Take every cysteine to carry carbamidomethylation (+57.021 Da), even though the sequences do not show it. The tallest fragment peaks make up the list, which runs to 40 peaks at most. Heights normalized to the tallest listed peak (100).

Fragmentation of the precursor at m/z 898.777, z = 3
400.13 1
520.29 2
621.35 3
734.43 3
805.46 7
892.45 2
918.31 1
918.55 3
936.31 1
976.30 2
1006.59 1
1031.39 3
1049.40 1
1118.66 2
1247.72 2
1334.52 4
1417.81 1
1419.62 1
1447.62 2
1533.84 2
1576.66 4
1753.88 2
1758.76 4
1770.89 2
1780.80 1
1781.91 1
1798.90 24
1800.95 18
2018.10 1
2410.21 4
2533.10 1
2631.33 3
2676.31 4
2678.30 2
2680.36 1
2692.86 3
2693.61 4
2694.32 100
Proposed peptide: M(+15.99)HDYDGNSLLDGLELSIAITHVHK
Confidence in the match: confident, 99%
Runners-up: none
Modified residues: oxidation on M1 | Formula: C117H184N32O39S | Cleavages seen: 13 of 23 | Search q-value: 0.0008 | Neutral mass: 2693.309 Da
Fragment matches:
400.13 1 b3
520.29 2 y4
621.35 3 y5
734.43 3 y6
805.46 7 y7
892.45 2 unknown
918.31 1 b8-H2O
918.55 3 y8
936.31 1 b8
976.30 2 unknown
1006.59 1 unknown
1031.39 3 b9-H2O
1049.40 1 b9
1118.66 2 y10
1247.72 2 y11
1334.52 4 b12
1417.81 1 y13
1419.62 1 a13
1447.62 2 b13
1533.84 2 unknown
1576.66 4 b14
1753.88 2 unknown
1758.76 4 b16-H2O
1770.89 2 unknown
1780.80 1 unknown
1781.91 1 unknown
1798.90 24 unknown
1800.95 18 unknown
2018.10 1 unknown
2410.21 4 y22
2533.10 1 unknown
2631.33 3 unknown
2676.31 4 unknown
2678.30 2 unknown
2680.36 1 unknown
2692.86 3 unknown
2693.61 4 unknown
2694.32 100 precursor

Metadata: Sample from Mus musculus. Recorded for this sample: treatment: proximity-dependent biotinylation of Lima1 interactors; extract: anti-biotin antibody enrichment of biotinylated peptides. Protease: trypsin. The data come from timsTOF Pro. Where isotope peaks gave a fragment's charge, it was converted to its singly charged m/z.